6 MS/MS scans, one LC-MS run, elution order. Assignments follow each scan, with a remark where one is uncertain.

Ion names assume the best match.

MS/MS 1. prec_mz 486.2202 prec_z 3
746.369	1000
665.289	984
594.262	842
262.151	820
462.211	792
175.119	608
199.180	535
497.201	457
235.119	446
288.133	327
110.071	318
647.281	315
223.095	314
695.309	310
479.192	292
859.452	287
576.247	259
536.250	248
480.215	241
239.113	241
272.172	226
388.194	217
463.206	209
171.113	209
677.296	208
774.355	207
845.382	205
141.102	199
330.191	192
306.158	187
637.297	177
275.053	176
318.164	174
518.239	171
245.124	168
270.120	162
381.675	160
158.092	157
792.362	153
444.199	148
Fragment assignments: 110.071 [immonium H] | 141.102 [a2] | 158.092 [y1-NH3] | 175.119 [y1] | 235.119 [PH internal] | 239.113 [HT internal] | 245.124 [y2-NH3] | 262.151 [y2] | 306.158 [b3] | 381.675 [b7++] | 462.211 [y3-H2O] | 480.215 [y3] | 497.201 [HTEE internal] | 518.239 [b5-H2O] | 536.250 [b5] | 576.247 [y9++] | 594.262 [y4] | 637.297 [a6] | 647.281 [b6-H2O] | 665.289 [b6] | 677.296 [y5-H2O] | 695.309 [y5] | 774.355 [y6-H2O] | 792.362 [y6] | 845.382 [b8-H2O]
Hits:
#1 APHTEEPTNW[Dioxidation]SR (confidence 0.90)
Modified residues: dioxidation on W10
Theoretical neutral mass: 1455.6379 Da
Share of listed intensity explained: 67%

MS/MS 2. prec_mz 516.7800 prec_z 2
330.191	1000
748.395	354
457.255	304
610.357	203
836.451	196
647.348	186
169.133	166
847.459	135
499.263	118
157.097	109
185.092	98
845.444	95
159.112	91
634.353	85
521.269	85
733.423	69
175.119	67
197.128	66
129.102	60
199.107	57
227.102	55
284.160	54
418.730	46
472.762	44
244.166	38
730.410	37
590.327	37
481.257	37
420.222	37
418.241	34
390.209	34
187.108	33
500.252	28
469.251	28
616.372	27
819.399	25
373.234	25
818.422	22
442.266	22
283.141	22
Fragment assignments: 157.097 [a2] | 175.119 [y1] | 185.092 [b2] | 284.160 [b3] | 390.209 [y4] | 472.762 [y10++] | 590.327 [y6] | 647.348 [y7] | 748.395 [y8] | 847.459 [y9]
Hits:
#1 SPVTGSLGSAR at M+1 (confidence 0.99)
Modified residues: none
Theoretical neutral mass: 1030.5407 Da
Share of listed intensity explained: 26%

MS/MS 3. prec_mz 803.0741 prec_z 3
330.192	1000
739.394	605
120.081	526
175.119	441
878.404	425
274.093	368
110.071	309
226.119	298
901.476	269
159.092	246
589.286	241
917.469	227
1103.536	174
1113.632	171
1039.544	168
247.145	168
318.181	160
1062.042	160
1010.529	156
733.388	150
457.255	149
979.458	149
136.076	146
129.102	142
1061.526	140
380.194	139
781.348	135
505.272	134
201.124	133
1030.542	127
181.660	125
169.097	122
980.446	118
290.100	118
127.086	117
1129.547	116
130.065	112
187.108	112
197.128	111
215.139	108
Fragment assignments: 120.081 [immonium F] | 175.119 [y1] | 781.348 [y6] | 878.404 [y7] | 979.458 [y8]
Hits:
#1 IPQLAGSINDIGTFTPSDEQFR at M+1 (confidence 0.60)
#2 ATIPPNLHFSQWNPAIDAASTR (confidence 0.10)
#3 something else (confidence 0.30)
Different peptides fit this precursor.

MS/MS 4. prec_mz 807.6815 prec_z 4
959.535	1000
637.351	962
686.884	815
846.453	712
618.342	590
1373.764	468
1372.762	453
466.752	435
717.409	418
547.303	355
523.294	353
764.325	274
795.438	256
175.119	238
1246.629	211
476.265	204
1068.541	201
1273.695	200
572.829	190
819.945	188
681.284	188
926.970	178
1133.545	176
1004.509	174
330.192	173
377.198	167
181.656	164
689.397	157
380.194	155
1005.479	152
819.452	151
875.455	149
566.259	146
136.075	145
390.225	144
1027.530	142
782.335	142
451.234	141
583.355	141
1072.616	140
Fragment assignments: 175.119 [y1] | 377.198 [y3] | 380.194 [PPAN internal] | 451.234 [PPANA internal] | 466.752 [b8++] | 476.265 [y4] | 523.294 [b9++] | 547.303 [y5] | 566.259 [PPANAD internal] | 572.829 [b10++] | 583.355 [b5] | 618.342 [y6] | 637.351 [b11++] | 686.884 [b12++] | 717.409 [y7] | 795.438 [b7] | 819.452 [b15++] | 846.453 [y8] | 959.535 [y9] | 1068.541 [b20-H2O++] | 1072.616 [y10] | 1246.629 [b23-NH3++] | 1273.695 [b11] | 1372.762 [b12] | 1373.764 [b12 isotope]
Hits:
#1 VRDVLPDHLVEVPPANADDTIIEVAAVMAR at M+2 (confidence 0.98)
Modified residues: none
Theoretical neutral mass: 3224.6863 Da
Share of listed intensity explained: 78%

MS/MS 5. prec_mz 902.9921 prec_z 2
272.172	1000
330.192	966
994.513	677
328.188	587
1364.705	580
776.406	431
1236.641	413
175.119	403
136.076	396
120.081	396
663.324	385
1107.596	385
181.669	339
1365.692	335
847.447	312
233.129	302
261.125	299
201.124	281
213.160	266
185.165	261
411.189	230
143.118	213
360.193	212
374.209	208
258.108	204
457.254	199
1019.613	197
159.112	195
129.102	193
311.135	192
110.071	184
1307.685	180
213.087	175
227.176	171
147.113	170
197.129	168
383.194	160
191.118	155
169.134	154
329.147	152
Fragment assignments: 120.081 [immonium F] | 175.119 [y1] | 185.165 [a2] | 201.124 [IS internal] | 213.160 [b2] | 258.108 [GAE internal] | 328.188 [b3] | 663.324 [y6] | 776.406 [y7] | 847.447 [y8] | 994.513 [y9] | 1107.596 [y10] | 1236.641 [y11] | 1307.685 [y12] | 1364.705 [y13]
Hits:
#1 IVDIGAELFAISAAC[Carbamidomethyl]VR (confidence 0.90)
Modified residues: carbamidomethylation on C15
Theoretical neutral mass: 1803.9553 Da
Share of listed intensity explained: 45%

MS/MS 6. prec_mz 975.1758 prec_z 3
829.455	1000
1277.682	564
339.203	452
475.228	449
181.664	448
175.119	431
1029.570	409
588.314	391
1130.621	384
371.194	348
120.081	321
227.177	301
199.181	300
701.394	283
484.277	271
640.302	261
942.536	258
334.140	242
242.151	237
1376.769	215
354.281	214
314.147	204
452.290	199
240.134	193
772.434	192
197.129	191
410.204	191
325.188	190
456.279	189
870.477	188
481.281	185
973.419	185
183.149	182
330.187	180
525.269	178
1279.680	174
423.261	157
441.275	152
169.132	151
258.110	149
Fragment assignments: 120.081 [immonium F] | 175.119 [y1] | 199.181 [a2] | 227.177 [b2] | 240.134 [APA internal] | 242.151 [AAV internal] | 258.110 [EGA internal] | 371.194 [IEGA internal] | 475.228 [y5] | 484.277 [b5] | 588.314 [y6] | 701.394 [y7] | 772.434 [y8] | 829.455 [y9] | 870.477 [b9] | 942.536 [y10] | 1029.570 [y11] | 1130.621 [y12] | 1277.682 [y13] | 1376.769 [y14]
Hits:
#1 LIEGAPAAFATASGM[Oxidation]AAVFTSLGALLGAGDR at M+1 (confidence 0.90)
Modified residues: oxidation on M15
Theoretical neutral mass: 2921.4957 Da
Share of listed intensity explained: 61%

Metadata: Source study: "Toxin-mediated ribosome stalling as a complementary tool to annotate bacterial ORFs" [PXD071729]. Organism: Mycobacterium tuberculosis H37Rv. Digestion: trypsin. These spectra were measured on Orbitrap Eclipse.